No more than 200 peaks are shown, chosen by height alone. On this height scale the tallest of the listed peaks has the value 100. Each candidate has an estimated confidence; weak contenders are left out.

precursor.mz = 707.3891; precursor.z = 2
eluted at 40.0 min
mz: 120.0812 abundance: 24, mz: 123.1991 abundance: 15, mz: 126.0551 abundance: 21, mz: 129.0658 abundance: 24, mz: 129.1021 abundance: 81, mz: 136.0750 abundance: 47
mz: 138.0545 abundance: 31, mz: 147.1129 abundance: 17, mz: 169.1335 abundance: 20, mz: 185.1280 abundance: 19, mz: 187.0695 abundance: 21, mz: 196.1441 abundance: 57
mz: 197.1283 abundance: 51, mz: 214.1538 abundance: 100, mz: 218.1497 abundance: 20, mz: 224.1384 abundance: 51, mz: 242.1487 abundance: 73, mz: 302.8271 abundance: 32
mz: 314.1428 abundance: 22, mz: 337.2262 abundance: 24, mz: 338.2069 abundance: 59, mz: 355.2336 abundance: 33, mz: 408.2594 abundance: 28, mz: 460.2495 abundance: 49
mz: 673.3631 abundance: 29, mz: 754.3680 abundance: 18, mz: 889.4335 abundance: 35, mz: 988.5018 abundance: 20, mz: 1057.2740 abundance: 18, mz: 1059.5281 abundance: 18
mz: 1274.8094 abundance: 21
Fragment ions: 147.1129 is y1 | 218.1497 is y2 | 460.2495 is y4 | 673.3631 is y6 | 889.4335 is y8 | 988.5018 is y9 | 1059.5281 is y10 | 242.1487 is b2 | 355.2336 is b3 | 129.1021 is y1-H2O | 224.1384 is b2-H2O | 337.2262 is b3-H2O | 338.2069 is b3-NH3 | 408.2594 is b4-H2O | 214.1538 is a2 | 185.1280 is internal IA | 314.1428 is internal NQA
Likeliest peptide: QLIAVTDNVNQAK
Match probability: 99%
Other contenders: none
Share of listed intensity explained: 63%; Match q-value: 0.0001; Source protein: GmrSD restriction endonucleases C-terminal domain-containing protein (AFUA_5G01420, Q4WE15); Position in protein: 144-156

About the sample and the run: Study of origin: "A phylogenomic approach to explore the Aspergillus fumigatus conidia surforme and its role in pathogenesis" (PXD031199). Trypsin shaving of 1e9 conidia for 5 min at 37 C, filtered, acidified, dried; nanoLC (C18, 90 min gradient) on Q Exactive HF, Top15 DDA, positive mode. Sample conditions: material: conidial surface peptides (trypsin shaving); medium: potato dextrose agar. Enzymatic digestion was performed using trypsin. The mass spectrometer was Q Exactive HF.